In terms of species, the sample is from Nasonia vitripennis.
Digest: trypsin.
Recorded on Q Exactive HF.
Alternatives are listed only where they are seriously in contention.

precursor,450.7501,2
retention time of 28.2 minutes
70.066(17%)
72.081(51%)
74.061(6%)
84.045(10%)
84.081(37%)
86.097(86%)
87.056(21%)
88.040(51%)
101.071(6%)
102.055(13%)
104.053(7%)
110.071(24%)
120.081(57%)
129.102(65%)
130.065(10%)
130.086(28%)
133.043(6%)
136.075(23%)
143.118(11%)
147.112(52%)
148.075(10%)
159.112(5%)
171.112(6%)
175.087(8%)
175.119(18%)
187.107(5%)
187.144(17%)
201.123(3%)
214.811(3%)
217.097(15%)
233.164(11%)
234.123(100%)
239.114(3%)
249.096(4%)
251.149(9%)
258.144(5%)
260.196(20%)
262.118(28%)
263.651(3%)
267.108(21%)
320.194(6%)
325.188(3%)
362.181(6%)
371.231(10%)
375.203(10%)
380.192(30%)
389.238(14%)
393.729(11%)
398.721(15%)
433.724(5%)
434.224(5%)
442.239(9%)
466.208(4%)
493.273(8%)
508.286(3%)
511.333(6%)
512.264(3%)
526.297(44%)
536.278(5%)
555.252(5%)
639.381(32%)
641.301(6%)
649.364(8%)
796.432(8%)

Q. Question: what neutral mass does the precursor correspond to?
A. The neutral mass is 899.486 Da, from (m/z − 1.00728) × 2.

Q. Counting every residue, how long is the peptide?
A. Length: 7 residues.

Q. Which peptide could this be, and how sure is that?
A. NFIHEIK, near certain

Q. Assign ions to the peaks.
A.
ion	m/z
y1	147.112
y2	260.196
y3	389.238
y4	526.297
y4^2	263.651
y5	639.381
y5^2	320.194
y6^2	393.729
b2	262.118
b3	375.203
b4	512.264
b5	641.301
y1-18	129.102
y1-17	130.086
y3-18	371.231
y4-18	508.286
a1	87.056
a2	234.123
precursor-17^2	442.239
int(HE-28)	239.114
int(HE-18)	249.096
int(IH)	251.149
int(HE)	267.108
int(IHE-18)	362.181
int(IHE)	380.192
int(IHEI)	493.273
imm(E-18)	84.045
imm(K-17)	84.081
imm(L/I)	86.097
imm(E)	102.055
imm(H)	110.071
imm(F)	120.081

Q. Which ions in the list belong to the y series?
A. y1, y2, y3, y4, y5 and y6.

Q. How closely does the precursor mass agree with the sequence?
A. Theory gives m/z 450.7505; the error is then -0.9 ppm.

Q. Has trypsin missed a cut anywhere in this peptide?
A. Zero.